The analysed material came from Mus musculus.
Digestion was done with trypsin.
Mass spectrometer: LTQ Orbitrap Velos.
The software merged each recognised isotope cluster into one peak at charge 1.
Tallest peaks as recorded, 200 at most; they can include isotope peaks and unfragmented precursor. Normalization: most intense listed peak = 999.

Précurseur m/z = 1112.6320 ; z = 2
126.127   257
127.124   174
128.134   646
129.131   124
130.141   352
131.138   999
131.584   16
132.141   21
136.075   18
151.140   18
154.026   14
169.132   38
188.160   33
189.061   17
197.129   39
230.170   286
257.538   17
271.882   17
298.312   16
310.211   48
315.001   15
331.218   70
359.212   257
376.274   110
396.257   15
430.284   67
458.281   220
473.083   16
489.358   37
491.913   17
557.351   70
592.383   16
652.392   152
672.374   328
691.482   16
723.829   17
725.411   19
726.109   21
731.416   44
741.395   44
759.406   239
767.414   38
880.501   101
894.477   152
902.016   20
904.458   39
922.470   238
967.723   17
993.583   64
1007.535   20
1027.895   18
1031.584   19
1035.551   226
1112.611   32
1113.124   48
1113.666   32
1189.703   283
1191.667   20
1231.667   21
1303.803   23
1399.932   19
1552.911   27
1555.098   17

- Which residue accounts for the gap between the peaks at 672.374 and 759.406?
  Subtraction gives 87.032, which matches the residue mass of serine (S) (87.032).

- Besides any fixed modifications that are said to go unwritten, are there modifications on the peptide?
  Yes. Modification(s): a TMT 6/10/11-plex tag on the N-terminus, dioxidation on M13 and a TMT 6/10/11-plex tag on K15.

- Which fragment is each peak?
  126.127 -> reporter, 127.124 -> reporter, 128.134 -> reporter, 129.131 -> reporter, 130.141 -> reporter, 131.138 -> reporter, 132.141 -> reporter M+1, 136.075 -> Imm-Y, 169.132 -> int(PV-28), 197.129 -> int(PV), 230.170 -> whole tag, 310.211 -> int(LPV), 331.218 -> a1, 359.212 -> b1, 376.274 -> y1, 430.284 -> a2, 458.281 -> b2, 489.358 -> y2, 557.351 -> b3, 652.392 -> y3, 672.374 -> b4, 731.416 -> a5, 741.395 -> b5-18, 759.406 -> b5, 767.414 -> y4, 880.501 -> y5, 894.477 -> a6, 904.458 -> b6-18, 922.470 -> b6, 993.583 -> y6, 1035.551 -> b7, 1189.703 -> y8, 1231.667 -> b9

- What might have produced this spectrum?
  * (+229.16)-EVVDSYLPVILDM(+31.99)IK(+229.16) (fairly high)

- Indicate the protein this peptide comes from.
  Prosaposin (Psap, Q61207), residues 108 to 122.

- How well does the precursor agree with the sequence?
  The calculated value is m/z 1112.6312, and the resulting error is +0.7 ppm.

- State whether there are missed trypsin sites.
  No missed sites.

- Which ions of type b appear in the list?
  b1, b2, b3, b4, b5, b6, b7 and b9.